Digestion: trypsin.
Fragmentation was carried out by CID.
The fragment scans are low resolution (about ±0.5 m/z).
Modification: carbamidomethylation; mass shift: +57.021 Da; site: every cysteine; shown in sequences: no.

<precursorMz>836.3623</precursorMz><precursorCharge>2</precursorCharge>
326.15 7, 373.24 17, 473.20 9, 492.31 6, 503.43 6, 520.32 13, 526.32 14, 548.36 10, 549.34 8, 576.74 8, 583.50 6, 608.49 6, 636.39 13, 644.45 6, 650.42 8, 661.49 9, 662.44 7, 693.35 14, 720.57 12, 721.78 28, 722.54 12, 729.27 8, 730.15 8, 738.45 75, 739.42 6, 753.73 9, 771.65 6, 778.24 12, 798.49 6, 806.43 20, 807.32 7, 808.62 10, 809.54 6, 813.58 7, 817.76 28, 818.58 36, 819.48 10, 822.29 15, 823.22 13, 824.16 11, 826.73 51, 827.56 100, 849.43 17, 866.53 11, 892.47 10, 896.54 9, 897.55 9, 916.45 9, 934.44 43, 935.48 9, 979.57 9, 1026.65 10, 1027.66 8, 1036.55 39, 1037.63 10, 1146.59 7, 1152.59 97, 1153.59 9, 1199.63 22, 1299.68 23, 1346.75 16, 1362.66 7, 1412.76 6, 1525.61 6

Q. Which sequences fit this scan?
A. (fo)-HCFYGLQPDSEYK
Probability correct: 85%

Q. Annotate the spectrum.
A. 526.32 = y4+, 738.45 = y6+ +PD, 866.53 = y7+ +Q, 979.57 = y8+ +L, 1036.55 = y9+ +G, 1199.63 = y10+ +Y, 1346.75 = y11+ +F, 326.15 = b2+ +(fo)-HC, 473.20 = b3+ +F, 636.39 = b4+ +Y, 693.35 = b5+ +G, 806.43 = b6+ +L, 934.44 = b7+ +Q, 1146.59 = b9+ +PD, 1362.66 = b11+ +SE, 1525.61 = b12+ +Y, 849.43 = y7-NH3+, 916.45 = b7-H2O+, 827.56 = precursor-H2O++, 739.42 = y6+ isotope, 807.32 = b6+ isotope, 935.48 = b7+ isotope, 1037.63 = y9+ isotope

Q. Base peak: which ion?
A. You are looking at precursor-H2O++ at m/z 827.56, which corresponds to the whole peptide after loss of water.

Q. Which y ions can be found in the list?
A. y4, y6, y7, y8, y9, y10 and y11.

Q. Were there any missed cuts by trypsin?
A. No missed sites.

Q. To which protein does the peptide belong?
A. Collagen alpha-1(XIV) chain (COL14A1, Q05707), residues 972 to 984.